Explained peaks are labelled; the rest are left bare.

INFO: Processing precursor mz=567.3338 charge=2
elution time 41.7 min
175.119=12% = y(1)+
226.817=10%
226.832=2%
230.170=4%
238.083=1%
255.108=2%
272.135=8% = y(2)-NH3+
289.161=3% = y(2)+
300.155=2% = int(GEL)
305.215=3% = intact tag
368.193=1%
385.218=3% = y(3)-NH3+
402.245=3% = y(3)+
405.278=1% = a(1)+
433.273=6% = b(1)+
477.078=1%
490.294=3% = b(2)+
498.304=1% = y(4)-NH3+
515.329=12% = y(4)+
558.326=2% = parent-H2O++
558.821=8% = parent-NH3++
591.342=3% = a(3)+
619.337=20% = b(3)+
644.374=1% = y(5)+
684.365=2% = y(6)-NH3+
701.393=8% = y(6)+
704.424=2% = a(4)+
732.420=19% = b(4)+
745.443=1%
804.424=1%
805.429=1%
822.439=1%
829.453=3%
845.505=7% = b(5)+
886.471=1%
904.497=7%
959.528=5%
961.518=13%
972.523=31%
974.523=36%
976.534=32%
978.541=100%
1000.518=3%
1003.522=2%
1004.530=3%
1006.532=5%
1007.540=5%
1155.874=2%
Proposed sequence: [TMTpro]-QGELLNR, 99%
Elemental formula: C42[13C]7H85N13[15N]2O15 | Bonds covered: 6 of 6 | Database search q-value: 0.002 | Precursor neutral mass: 1132.653 Da

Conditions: The sample was digested using trypsin. MS instrument: Orbitrap Fusion Lumos.